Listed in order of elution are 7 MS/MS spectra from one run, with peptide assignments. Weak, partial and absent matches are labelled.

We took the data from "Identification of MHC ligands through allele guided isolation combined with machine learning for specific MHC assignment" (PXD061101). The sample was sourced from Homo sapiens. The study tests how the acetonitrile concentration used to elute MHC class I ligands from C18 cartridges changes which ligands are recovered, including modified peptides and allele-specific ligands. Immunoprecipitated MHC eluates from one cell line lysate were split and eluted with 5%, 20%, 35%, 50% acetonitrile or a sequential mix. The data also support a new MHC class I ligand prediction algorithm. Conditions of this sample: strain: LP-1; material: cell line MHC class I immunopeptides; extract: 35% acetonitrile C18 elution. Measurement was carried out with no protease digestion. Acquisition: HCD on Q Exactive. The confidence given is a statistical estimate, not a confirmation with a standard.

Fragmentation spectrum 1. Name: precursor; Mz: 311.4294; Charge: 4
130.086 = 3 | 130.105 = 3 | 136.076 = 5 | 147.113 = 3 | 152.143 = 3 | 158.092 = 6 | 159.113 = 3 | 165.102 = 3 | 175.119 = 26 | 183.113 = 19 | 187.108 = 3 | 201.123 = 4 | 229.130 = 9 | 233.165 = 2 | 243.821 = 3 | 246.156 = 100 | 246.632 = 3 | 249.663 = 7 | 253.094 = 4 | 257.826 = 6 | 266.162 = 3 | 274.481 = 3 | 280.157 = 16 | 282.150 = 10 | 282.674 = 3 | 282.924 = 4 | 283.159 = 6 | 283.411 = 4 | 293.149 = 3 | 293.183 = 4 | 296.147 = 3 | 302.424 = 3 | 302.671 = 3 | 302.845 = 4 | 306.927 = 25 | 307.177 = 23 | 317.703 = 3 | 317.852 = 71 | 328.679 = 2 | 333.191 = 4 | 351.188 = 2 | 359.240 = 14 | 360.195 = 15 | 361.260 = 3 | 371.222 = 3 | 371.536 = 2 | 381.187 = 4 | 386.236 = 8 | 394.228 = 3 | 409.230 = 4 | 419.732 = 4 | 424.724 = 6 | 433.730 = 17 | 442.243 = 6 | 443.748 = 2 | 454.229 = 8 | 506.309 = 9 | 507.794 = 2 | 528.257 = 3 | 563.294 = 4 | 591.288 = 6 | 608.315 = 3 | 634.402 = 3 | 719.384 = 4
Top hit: EVKDHKFIAR - confident, 99%
Calculated mass: 1241.6881 Da; Share of listed intensity explained: 57%; Bonds covered: 8 of 9; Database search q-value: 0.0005; Protein: Protein kinase C alpha type (PRKCA, P17252); Residues whose order the peaks leave open: E1-V2
Peak labels: 246.156 (y2), 175.119 (y1), 306.927 (p-H2O⁴⁺), 307.177 (p-H2O⁴⁺ isotope), 433.730 (b7-H2O²⁺), 360.195 (b6-H2O²⁺), 359.240 (y3), 229.130 (y2-NH3), 506.309 (y4), 454.229 (b4-H2O), 386.236 (y6²⁺), 158.092 (y1-NH3), 257.826 (y6³⁺), 591.288 (b5-H2O), 333.191 (b8³⁺), 719.384 (b6-H2O), 381.187 (internal KDH), 253.094 (internal DH), 201.123 (a2), 528.257 (internal DHKF), 634.402 (y5), 317.703 (y5²⁺), 266.162 (internal HK), 296.147 (b5-H2O²⁺), 507.794 (y8²⁺), 443.748 (y7²⁺)

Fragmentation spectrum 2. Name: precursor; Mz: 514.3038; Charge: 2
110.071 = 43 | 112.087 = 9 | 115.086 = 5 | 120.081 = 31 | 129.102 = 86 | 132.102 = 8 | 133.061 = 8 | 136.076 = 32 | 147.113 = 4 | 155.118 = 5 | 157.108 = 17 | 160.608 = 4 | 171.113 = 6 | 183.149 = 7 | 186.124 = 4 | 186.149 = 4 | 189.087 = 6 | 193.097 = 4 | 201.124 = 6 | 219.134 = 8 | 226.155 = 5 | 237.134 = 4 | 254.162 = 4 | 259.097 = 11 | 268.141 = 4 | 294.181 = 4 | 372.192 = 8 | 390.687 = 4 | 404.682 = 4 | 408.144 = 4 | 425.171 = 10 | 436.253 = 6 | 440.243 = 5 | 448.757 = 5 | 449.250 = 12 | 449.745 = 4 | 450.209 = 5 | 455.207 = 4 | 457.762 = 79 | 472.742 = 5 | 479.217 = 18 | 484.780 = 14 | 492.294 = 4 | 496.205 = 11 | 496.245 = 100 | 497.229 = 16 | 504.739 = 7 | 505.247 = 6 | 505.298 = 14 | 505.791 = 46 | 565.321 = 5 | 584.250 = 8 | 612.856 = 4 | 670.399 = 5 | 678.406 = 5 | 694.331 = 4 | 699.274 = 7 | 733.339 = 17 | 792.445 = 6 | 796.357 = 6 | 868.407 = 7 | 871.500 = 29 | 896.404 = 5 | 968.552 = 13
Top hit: RPTARINSI - confident, 99%
Calculated mass: 1026.5934 Da; Share of listed intensity explained: 19%; Bonds covered: 4 of 8; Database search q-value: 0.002; Protein: Mediator of RNA polymerase II transcription subunit 23 (MED23, Q9ULK4); Residues whose order the peaks leave open: T3-N7
Peak labels: 505.791 (p-NH3²⁺), 871.500 (y8), 505.298 (p-H2O²⁺), 112.087 (Imm-R-NH3), 219.134 (y2), 132.102 (y1), 792.445 (b7-NH3), 201.124 (y2-H2O), 436.253 (y8²⁺), 448.757 (b8²⁺), 678.406 (b6-NH3), 565.321 (b5-NH3), 440.243 (b8-NH3²⁺), 237.134 (b2-NH3), 254.162 (b2)

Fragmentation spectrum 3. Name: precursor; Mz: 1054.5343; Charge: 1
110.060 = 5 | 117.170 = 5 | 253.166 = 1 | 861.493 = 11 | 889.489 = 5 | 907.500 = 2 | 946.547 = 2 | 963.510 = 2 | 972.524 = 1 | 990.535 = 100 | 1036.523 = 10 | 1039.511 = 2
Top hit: LRFQSSAVM(ox) - tentative, 60%; else something unlisted - tentative, 40%
Peak labels: 990.535 (p-CH4SO), 861.493 (a8), 1036.523 (p-H2O), 889.489 (b8)

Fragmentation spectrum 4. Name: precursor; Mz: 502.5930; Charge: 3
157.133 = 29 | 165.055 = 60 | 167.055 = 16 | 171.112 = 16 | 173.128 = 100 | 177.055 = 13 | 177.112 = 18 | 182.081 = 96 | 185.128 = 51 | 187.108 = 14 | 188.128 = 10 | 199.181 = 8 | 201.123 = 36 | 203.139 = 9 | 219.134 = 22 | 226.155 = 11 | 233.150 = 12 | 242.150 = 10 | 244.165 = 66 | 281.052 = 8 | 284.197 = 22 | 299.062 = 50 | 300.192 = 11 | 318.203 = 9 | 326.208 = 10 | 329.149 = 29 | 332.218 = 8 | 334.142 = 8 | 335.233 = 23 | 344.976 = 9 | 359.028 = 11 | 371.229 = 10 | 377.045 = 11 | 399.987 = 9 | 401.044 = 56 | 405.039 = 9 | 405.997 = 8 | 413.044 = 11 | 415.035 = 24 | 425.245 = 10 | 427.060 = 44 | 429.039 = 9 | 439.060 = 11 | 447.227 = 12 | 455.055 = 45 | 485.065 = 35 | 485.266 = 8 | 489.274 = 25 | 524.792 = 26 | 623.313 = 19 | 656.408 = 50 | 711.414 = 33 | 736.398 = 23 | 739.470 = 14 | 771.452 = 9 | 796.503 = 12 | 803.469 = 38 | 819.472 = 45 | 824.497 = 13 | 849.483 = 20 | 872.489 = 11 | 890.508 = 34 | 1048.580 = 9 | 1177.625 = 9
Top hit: KEEHVIIQAEFY - confident, 99%
Calculated mass: 1504.7562 Da; Share of listed intensity explained: 18%; Bonds covered: 7 of 11; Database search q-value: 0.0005; Protein: HLA class II histocompatibility antigen, DR alpha chain (HLA-DRA, P01903); Residues whose order the peaks leave open: K1-V5
Peak labels: 182.081 (y1), 329.149 (y2), 524.792 (b9²⁺), 489.274 (b8²⁺), 736.398 (b6), 849.483 (b7), 623.313 (b5), 425.245 (b7²⁺), 1177.625 (b10), 1048.580 (b9)

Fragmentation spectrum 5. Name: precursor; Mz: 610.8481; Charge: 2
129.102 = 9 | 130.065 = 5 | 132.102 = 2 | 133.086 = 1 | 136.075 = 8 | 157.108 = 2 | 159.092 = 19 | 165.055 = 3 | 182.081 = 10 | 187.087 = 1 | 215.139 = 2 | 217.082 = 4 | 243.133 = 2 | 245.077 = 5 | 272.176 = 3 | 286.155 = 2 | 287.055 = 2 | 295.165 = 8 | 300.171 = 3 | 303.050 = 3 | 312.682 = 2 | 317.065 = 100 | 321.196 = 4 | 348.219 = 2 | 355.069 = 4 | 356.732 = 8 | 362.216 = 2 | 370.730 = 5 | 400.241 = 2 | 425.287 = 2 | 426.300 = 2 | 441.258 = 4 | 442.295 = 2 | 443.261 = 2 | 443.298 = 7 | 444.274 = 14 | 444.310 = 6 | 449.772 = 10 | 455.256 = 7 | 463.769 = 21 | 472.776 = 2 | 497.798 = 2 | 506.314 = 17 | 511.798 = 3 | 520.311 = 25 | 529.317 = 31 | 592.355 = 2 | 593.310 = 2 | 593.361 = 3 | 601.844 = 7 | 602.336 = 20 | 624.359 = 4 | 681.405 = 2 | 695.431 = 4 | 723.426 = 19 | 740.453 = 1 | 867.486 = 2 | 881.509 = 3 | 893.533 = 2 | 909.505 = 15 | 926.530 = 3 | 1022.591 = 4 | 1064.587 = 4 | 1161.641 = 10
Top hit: RSRIQVWLY - confident, 99%
Calculated mass: 1219.6826 Da; Share of listed intensity explained: 42%; Bonds covered: 6 of 8; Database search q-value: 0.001; Protein: Small nuclear ribonucleoprotein E (SNRPE, P62304); Residues whose order the peaks leave open: S2-R3, I4-Q5
Peak labels: 520.311 (b8²⁺), 463.769 (b7²⁺), 602.336 (p-NH3²⁺), 159.092 (Imm-W), 723.426 (b6-NH3), 909.505 (b7-NH3), 182.081 (y1), 136.075 (Imm-Y), 295.165 (y2), 455.256 (b7-NH3²⁺), 601.844 (p-H2O²⁺), 370.730 (b6²⁺), 1022.591 (b8-NH3), 624.359 (b5-NH3), 321.196 (b5²⁺), 1064.587 (y8), 511.798 (b8-NH3²⁺), 272.176 (internal WL-CO), 300.171 (internal WL), 926.530 (b7), 312.682 (b5-NH3²⁺), 362.216 (b6-NH3²⁺), 400.241 (b3), 286.155 (internal VW), 740.453 (b6)

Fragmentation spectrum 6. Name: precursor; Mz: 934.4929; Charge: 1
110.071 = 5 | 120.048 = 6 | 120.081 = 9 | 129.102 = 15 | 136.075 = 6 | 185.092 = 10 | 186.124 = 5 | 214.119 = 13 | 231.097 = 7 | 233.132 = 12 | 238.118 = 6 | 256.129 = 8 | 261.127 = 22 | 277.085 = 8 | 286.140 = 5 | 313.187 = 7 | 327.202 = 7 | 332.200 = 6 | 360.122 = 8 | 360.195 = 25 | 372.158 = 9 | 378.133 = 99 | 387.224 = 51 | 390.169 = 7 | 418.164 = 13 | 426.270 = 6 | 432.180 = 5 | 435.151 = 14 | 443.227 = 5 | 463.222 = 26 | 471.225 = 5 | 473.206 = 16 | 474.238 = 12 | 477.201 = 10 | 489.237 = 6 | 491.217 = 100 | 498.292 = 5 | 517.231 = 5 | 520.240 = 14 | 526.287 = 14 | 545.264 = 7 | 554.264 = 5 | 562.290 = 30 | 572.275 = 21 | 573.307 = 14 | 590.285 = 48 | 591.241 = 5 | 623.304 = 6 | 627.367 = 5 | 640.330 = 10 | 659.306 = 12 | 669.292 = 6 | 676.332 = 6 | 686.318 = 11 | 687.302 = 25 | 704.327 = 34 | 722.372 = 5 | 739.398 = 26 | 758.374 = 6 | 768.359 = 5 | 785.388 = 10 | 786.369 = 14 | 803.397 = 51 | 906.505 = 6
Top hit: TEM(ox)LVNVL - confident, 99%
Calculated mass: 933.4841 Da; Share of listed intensity explained: 70%; Bonds covered: 6 of 7; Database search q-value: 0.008; Residues whose order the peaks leave open: T1-E2
Peak labels: 491.217 (b4), 378.133 (b3), 803.397 (b7), 590.285 (b5), 704.327 (b6), 562.290 (a5), 463.222 (a4), 739.398 (b7-CH4SO), 360.195 (internal M(ox)LV), 687.302 (b6-NH3), 261.127 (internal M(ox)L), 572.275 (b5-H2O), 473.206 (b4-H2O), 526.287 (b5-CH4SO), 786.369 (b7-NH3), 214.119 (internal VN), 474.238 (internal M(ox)LVN), 233.132 (internal M(ox)L-CO), 686.318 (b6-H2O), 785.388 (b7-H2O), 640.330 (b6-CH4SO), 372.158 (internal EM(ox)L-H2O), 277.085 (internal EM(ox)), 231.097 (b2), 390.169 (internal EM(ox)L), 327.202 (y3-H2O), 313.187 (internal VNV), 426.270 (y4-H2O), 489.237 (internal EM(ox)LV), 676.332 (a6), 186.124 (internal VN-CO)

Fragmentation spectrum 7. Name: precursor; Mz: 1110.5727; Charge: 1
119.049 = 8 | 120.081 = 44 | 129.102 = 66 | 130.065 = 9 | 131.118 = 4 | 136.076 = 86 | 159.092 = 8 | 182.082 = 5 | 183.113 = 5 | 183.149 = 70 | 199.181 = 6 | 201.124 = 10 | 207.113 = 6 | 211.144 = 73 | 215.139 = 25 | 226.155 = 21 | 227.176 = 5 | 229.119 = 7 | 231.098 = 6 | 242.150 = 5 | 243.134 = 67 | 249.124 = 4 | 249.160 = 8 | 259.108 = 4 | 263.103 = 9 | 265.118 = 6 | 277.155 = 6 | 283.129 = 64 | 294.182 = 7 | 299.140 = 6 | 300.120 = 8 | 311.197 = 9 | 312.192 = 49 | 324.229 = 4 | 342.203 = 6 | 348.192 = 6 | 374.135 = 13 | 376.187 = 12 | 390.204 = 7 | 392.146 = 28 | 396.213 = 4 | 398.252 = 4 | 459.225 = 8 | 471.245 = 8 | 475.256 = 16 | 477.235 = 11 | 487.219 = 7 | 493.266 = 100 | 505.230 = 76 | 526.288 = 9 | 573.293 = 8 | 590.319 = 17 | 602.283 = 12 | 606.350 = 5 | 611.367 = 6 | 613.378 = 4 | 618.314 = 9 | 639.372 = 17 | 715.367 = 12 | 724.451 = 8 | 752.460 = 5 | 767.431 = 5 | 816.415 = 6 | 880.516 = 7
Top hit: IEFDIPITY - confident, 99%
Calculated mass: 1109.5645 Da; Share of listed intensity explained: 73%; Bonds covered: 7 of 8; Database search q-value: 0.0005; Protein: Ubiquitin-fold modifier-conjugating enzyme 1 (UFC1, Q9Y3C8); Residues whose order the peaks leave open: I1-E2
Peak labels: 493.266 (y4), 136.076 (Imm-Y), 505.230 (b4), 211.144 (internal IP), 183.149 (internal IP-CO), 243.134 (b2), 283.129 (y2), 312.192 (internal PIT), 120.081 (Imm-F), 392.146 (internal EFD), 215.139 (a2), 590.319 (a5), 475.256 (y4-H2O), 374.135 (internal EFD-H2O), 715.367 (b6), 376.187 (internal FDI), 477.235 (a4), 201.124 (internal DI-CO), 263.103 (internal FD), 618.314 (b5), 294.182 (internal PIT-H2O), 390.204 (b3), 487.219 (b4-H2O), 229.119 (internal DI), 265.118 (y2-H2O), 182.082 (y1), 606.350 (y5), 396.213 (y3), 324.229 (internal IPI)